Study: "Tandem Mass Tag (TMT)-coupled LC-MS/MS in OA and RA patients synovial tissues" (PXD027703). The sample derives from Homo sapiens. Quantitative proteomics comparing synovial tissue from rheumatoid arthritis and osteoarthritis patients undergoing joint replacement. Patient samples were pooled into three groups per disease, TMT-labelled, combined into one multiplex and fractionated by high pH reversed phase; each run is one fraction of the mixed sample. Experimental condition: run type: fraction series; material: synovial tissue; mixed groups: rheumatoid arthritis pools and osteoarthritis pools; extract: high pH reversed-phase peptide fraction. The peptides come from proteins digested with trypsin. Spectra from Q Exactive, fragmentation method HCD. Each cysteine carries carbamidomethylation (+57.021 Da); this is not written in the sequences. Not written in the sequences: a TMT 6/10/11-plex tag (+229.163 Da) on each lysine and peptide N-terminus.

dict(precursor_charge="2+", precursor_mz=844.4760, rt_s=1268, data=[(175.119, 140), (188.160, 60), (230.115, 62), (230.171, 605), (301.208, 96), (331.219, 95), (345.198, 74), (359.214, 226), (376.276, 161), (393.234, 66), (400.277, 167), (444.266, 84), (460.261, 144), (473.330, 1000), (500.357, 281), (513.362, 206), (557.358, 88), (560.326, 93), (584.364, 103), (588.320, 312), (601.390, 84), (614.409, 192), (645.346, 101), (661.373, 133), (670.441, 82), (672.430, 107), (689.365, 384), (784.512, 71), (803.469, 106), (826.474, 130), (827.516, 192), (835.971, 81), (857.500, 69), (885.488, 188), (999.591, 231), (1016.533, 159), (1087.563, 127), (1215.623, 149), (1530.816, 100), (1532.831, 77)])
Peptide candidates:
#1 ETQTPVMAQPK	99%
Chemical formula: C68[13C]8H128N16[15N]2O22S; Theoretical neutral mass: 1686.9380 Da; Share of listed intensity explained: 68%; Species: Homo sapiens; Order not shown by the fragments: P5-V6
Explained peaks:
  376.276 y1
  473.330 y2
  601.390 y3
  672.430 y4
  803.469 y5
  999.591 y7
  359.214 b1
  460.261 b2
  588.320 b3
  689.365 b4
  885.488 b6
  1016.533 b7
  1087.563 b8
  1215.623 b9
  584.364 y3-NH3
  331.219 a1
  560.326 a3
  661.373 a4
  857.500 a6
  835.971 precursor-NH3 2+
  230.115 internal TQ
  230.171 intact tag